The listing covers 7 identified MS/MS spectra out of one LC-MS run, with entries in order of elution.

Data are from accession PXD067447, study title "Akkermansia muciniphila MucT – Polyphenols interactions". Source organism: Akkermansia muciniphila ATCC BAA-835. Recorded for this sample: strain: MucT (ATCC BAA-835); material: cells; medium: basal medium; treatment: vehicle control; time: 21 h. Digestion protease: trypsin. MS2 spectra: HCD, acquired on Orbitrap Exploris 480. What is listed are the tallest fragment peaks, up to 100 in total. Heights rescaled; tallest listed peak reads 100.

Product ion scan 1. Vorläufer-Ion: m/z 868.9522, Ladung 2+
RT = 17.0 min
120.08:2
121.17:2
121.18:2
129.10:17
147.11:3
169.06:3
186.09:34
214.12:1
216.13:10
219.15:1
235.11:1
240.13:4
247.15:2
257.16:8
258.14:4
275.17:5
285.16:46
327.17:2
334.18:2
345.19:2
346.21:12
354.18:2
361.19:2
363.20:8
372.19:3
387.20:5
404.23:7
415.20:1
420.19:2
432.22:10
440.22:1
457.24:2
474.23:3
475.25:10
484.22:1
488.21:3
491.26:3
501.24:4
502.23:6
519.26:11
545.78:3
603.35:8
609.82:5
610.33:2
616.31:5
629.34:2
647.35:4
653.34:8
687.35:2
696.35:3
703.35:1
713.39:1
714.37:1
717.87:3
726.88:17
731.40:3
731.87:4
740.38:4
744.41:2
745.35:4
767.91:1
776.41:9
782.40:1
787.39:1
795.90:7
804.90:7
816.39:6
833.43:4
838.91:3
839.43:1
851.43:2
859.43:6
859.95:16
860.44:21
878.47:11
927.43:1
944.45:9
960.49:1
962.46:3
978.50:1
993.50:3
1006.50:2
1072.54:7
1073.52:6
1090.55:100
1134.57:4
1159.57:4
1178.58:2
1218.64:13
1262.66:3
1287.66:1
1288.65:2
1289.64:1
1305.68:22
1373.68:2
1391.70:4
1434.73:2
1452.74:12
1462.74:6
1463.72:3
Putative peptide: ANVFSKPDFQKEAQK (near certain)
Calculated monoisotopic mass: 1735.8893 Da | Mass error: +0.3 ppm | Protein match: Thioredoxin domain (Amuc_0147, B2ULU7)
Assigned peaks:
147.11: y1
275.17: y2
346.21: y3
475.25: y4
603.35: y5
731.40: y6
878.47: y7
993.50: y8
1090.55: y9
545.78: y9++
1218.64: y10
609.82: y10++
1305.68: y11
653.34: y11++
1452.74: y12
726.88: y12++
776.41: y13++
833.43: y14++
186.09: b2
285.16: b3
432.22: b4
519.26: b5
647.35: b6
744.41: b7
859.43: b8
1006.50: b9
1262.66: b11
1391.70: b12
696.35: b12++
1462.74: b13
731.87: b13++
795.90: b14++
129.10: y1-H2O
258.14: y2-NH3
457.24: y4-H2O
1072.54: y9-H2O
1073.52: y9-NH3
1288.65: y11-NH3
1434.73: y12-H2O
717.87: y12-H2O++
767.91: y13-NH3++
169.06: b2-NH3
415.20: b4-NH3
501.24: b5-H2O
502.23: b5-NH3
629.34: b6-H2O
1373.68: b12-H2O
687.35: b12-H2O++
787.39: b14-NH3++
257.16: a3
404.23: a4
491.26: a5
978.50: a9
859.95: precursor-H2O++
860.44: precursor-NH3++
214.12: internal NV
216.13: internal SK
235.11: internal FS
334.18: internal VFS
345.19: internal FSK-H2O
361.19: internal NVF
363.20: internal FSK
488.21: internal PDFQ
616.31: internal PDFQK
745.35: internal PDFQKE
120.08: imm. F

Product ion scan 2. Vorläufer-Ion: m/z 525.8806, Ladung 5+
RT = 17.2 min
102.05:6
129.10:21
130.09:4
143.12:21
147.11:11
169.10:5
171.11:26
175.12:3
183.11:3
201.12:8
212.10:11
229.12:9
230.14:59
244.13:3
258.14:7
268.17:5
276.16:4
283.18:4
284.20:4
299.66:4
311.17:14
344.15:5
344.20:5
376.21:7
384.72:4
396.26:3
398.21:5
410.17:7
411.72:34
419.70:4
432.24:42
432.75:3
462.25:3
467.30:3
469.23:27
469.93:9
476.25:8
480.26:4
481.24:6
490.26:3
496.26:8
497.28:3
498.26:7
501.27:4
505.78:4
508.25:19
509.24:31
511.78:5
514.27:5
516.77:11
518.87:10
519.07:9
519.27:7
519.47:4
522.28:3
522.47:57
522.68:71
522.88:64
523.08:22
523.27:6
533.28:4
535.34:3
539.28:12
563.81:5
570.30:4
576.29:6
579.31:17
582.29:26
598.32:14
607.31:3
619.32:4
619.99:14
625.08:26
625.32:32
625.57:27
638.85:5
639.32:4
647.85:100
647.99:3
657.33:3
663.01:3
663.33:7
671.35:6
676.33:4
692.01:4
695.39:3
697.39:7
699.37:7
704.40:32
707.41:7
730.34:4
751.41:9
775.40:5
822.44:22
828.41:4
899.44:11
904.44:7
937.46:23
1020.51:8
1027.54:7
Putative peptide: KARPVSELEEQGLSREEIDQRR (very likely)
Calculated monoisotopic mass: 2624.3630 Da | Mass error: +1.4 ppm | Protein match: Leucine--tRNA ligase (leuS, B2UM29)
Assigned peaks:
175.12: y1
230.14: y3++
344.20: y5++
496.26: y12+++
539.28: y13+++
582.29: y14+++
619.99: y15+++
663.01: y16+++
692.01: y17+++
384.72: b7++
505.78: b9++
570.30: b10++
671.35: y11-NH3++
183.11: b2-NH3
535.34: b5-NH3
268.17: b5-NH3++
751.41: b7-NH3
376.21: b7-NH3++
432.75: b8-NH3++
497.28: b9-NH3++
625.32: b11-H2O++
522.28: precursor-H2O^5
522.47: precursor-NH3^5
258.14: internal GLS
102.05: imm. E
522.68: precursor-NH3^5 M+1
522.88: precursor-NH3^5 M+2
523.08: precursor-NH3^5 M+3
Likely also present: AVLPAVKAETPPEQK, charge 3, m/z 526.64; its peaks: y1 147.11, b2 171.11, b3 284.20, y5 598.32, y6 699.37, y7 828.41, y8 899.44

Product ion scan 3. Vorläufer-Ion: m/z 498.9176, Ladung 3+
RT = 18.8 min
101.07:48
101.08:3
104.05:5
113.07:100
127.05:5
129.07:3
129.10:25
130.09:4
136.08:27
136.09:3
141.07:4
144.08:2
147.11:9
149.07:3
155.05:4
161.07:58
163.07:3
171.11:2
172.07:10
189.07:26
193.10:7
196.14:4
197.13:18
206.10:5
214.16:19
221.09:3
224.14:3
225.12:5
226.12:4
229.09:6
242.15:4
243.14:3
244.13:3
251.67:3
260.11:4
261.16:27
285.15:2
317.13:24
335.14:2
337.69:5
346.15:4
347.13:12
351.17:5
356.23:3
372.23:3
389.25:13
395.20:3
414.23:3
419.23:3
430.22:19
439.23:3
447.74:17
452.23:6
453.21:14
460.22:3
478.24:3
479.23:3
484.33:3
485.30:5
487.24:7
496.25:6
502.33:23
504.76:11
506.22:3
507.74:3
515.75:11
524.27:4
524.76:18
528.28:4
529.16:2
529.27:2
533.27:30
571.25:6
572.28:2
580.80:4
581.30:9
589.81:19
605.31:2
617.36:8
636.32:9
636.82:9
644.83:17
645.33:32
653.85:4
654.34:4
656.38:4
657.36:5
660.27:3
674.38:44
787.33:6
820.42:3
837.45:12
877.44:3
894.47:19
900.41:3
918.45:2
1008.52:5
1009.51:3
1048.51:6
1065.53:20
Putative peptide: GMQLGNGYGDLKNK (near certain)
Calculated monoisotopic mass: 1493.7297 Da | Mass error: +0.9 ppm | Protein match: Alanine--glyoxylate transaminase (Amuc_0703, B2UQ05)
Assigned peaks:
147.11: y1
261.16: y2
389.25: y3
502.33: y4
251.67: y4++
617.36: y5
674.38: y6
337.69: y6++
837.45: y7
419.23: y7++
894.47: y8
447.74: y8++
504.76: y9++
1065.53: y10
533.27: y10++
589.81: y11++
653.85: y12++
189.07: b2
317.13: b3
129.10: y1-H2O
130.09: y1-NH3
243.14: y2-H2O
244.13: y2-NH3
372.23: y3-NH3
484.33: y4-H2O
485.30: y4-NH3
656.38: y6-H2O
657.36: y6-NH3
820.42: y7-NH3
877.44: y8-NH3
439.23: y8-NH3++
496.25: y9-NH3++
1048.51: y10-NH3
524.27: y10-H2O++
524.76: y10-NH3++
580.80: y11-H2O++
581.30: y11-NH3++
644.83: y12-H2O++
645.33: y12-NH3++
161.07: a2
144.08: internal GN-CO
171.11: internal LG
172.07: internal GN
214.16: internal QL-CO
229.09: internal GNG
242.15: internal QL
260.11: internal MQ
285.15: internal LGN
335.14: internal NGY
356.23: internal LKN
414.23: internal GDLK
101.07: imm. Q
104.05: imm. M
136.08: imm. Y

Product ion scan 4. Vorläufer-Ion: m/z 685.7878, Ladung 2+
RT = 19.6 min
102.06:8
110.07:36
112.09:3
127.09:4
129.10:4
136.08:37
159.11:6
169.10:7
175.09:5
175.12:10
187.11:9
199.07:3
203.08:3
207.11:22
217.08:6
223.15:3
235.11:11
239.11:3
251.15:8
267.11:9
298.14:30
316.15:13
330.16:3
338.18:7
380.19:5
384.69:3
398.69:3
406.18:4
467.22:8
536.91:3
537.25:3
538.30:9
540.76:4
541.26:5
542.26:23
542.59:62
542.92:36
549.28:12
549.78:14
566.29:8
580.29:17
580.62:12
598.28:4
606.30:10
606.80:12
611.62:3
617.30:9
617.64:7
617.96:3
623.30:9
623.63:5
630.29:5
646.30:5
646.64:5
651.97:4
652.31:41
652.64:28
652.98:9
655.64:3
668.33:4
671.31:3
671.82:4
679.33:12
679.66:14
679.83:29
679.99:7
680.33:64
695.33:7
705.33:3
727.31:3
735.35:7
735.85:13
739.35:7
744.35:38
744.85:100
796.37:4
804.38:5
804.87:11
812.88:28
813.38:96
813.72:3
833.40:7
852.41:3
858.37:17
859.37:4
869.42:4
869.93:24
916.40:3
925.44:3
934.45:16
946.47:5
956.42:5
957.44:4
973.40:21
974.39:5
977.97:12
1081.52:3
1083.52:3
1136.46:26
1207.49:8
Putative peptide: YAYDNNYEYR (very likely)
Calculated monoisotopic mass: 1369.5575 Da | Mass error: +2.6 ppm | Protein match: Lipoprotein (Amuc_0074, B2ULD0)
Assigned peaks:
175.12: y1
338.18: y2
467.22: y3
630.29: y4
858.37: y6
973.40: y7
1136.46: y8
1207.49: y9
235.11: b2
727.31: y5-NH3
207.11: a2
102.06: imm. E
112.09: imm. R-NH3
136.08: imm. Y

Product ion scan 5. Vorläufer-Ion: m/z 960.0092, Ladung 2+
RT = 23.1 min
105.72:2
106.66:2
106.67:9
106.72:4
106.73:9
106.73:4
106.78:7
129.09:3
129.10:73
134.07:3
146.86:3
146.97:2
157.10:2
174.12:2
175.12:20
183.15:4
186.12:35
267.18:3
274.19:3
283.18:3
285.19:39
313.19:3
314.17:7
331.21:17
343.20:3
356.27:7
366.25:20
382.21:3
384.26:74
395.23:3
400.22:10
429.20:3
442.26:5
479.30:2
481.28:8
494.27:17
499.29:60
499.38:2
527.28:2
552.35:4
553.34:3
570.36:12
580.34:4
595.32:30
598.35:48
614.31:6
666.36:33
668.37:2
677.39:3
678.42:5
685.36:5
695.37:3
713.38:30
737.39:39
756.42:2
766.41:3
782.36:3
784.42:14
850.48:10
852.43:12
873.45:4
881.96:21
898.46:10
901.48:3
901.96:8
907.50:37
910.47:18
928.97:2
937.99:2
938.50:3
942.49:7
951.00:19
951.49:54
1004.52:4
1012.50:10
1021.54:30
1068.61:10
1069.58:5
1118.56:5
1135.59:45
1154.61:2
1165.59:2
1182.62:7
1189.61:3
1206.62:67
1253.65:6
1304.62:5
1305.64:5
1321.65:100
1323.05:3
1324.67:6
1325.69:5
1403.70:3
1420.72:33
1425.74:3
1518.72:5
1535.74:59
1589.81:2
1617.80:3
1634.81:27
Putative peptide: VGKVDVDANNGLAATYGVR (very likely)
Calculated monoisotopic mass: 1917.9908 Da | Mass error: +6.8 ppm | Protein match: Thioredoxin (Amuc_0691, B2UPZ3)
Assigned peaks:
175.12: y1
274.19: y2
331.21: y3
494.27: y4
595.32: y5
666.36: y6
737.39: y7
850.48: y8
907.50: y9
1021.54: y10
1135.59: y11
1206.62: y12
1321.65: y13
1420.72: y14
1535.74: y15
1634.81: y16
881.96: y17++
910.47: y18++
157.10: b2
285.19: b3
384.26: b4
499.29: b5
598.35: b6
713.38: b7
784.42: b8
898.46: b9
1012.50: b10
1182.62: b12
1253.65: b13
1425.74: b15
1004.52: y10-NH3
1118.56: y11-NH3
1304.62: y13-NH3
1403.70: y14-NH3
1518.72: y15-NH3
1617.80: y16-NH3
873.45: y17-NH3++
901.96: y18-NH3++
267.18: b3-H2O
366.25: b4-H2O
481.28: b5-H2O
580.34: b6-H2O
695.37: b7-H2O
766.41: b8-H2O
1165.59: b12-NH3
129.10: a2
356.27: a4
570.36: a6
756.42: a8
1154.61: a12
951.00: precursor-H2O++
951.49: precursor-NH3++
186.12: internal GK
313.19: internal GLAA
314.17: internal VDV
343.20: internal KVD
400.22: internal GKVD
442.26: internal KVDV

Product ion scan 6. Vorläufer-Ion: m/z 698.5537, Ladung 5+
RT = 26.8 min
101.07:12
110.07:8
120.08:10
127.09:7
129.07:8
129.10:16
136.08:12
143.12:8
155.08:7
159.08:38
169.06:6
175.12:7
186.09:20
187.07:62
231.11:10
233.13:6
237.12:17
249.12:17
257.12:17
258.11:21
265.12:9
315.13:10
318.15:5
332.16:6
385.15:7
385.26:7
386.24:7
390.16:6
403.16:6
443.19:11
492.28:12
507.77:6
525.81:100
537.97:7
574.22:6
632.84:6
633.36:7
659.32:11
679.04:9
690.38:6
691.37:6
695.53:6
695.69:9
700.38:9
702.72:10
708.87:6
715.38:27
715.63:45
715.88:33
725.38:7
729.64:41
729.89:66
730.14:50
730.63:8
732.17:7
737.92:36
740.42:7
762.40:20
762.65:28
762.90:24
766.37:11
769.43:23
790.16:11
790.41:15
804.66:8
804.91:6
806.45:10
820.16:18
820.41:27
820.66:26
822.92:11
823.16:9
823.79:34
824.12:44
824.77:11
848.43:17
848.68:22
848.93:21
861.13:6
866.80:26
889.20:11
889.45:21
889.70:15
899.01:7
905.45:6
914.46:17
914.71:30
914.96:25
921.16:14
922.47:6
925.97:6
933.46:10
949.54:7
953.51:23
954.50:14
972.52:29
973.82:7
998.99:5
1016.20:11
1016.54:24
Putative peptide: DAAGQMGPYEYSLAHTGKHPLVDPSRPVEPLR (near certain)
Calculated monoisotopic mass: 3487.7307 Da | Mass error: +0.4 ppm | Protein match: Nickel-dependent hydrogenase large subunit (Amuc_2129, B2UPR0)
Assigned peaks:
175.12: y1
385.26: y3
525.81: y9++
632.84: y11++
737.92: y13++
492.28: y13+++
806.45: y14++
537.97: y14+++
899.01: y16++
949.54: y17++
633.36: y17+++
679.04: y18+++
702.72: y19+++
740.42: y20+++
769.43: y21+++
823.79: y22+++
866.80: y23+++
921.16: y24+++
953.51: y25+++
972.52: y26+++
1016.20: y27+++
187.07: b2
258.11: b3
315.13: b4
443.19: b5
574.22: b6
169.06: b2-H2O
159.08: a2
257.12: internal AGQ
318.15: internal GPY
390.16: internal PYE
101.07: imm. Q
110.07: imm. H
136.08: imm. Y
1016.54: y27+++ M+1

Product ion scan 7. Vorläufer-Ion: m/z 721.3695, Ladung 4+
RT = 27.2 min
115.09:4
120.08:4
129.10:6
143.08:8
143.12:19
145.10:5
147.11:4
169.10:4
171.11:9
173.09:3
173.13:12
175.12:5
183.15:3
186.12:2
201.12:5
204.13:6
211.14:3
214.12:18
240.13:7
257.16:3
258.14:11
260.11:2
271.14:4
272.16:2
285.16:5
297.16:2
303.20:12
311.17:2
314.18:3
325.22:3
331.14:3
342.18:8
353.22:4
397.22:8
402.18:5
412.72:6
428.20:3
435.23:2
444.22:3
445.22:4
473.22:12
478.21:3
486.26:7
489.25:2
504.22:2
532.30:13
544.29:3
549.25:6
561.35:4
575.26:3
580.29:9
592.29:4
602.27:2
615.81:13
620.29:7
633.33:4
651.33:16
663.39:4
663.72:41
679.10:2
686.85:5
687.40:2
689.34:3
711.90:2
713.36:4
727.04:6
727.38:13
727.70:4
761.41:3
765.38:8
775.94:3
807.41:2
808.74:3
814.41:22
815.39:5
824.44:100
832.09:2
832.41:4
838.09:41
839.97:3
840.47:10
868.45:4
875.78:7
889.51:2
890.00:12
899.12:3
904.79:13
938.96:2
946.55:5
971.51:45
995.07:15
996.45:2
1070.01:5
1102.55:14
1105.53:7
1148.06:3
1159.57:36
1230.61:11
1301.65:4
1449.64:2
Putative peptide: GLSIAFDLATHRGYDSDHPRVVGDVGK (near certain)
Calculated monoisotopic mass: 2881.4471 Da | Mass error: +0.6 ppm | Protein match: methylmalonyl-CoA mutase (Amuc_1983, B2UNS8)
Assigned peaks:
147.11: y1
204.13: y2
303.20: y3
532.30: y10++
633.33: y12++
689.34: y19+++
727.04: y20+++
765.38: y21+++
814.41: y22+++
838.09: y23+++
875.78: y24+++
904.79: y25+++
171.11: b2
258.14: b3
129.10: y1-H2O
186.12: y2-H2O
938.96: y17-NH3++
240.13: b3-H2O
353.22: b4-H2O
143.12: a2
272.16: internal SIA
120.08: imm. F
727.38: y20+++ M+1
Likely also present: AAAAGMFPGGYFKR, charge 2, m/z 722.36; its peaks: b2 143.08, y1 175.12, b3 214.12, b4 285.16, b5 342.18, b6 473.22, b7 620.29, y7 824.44, y8 971.51, y9 1102.55, y10 1159.57, y11 1230.61, y12 1301.65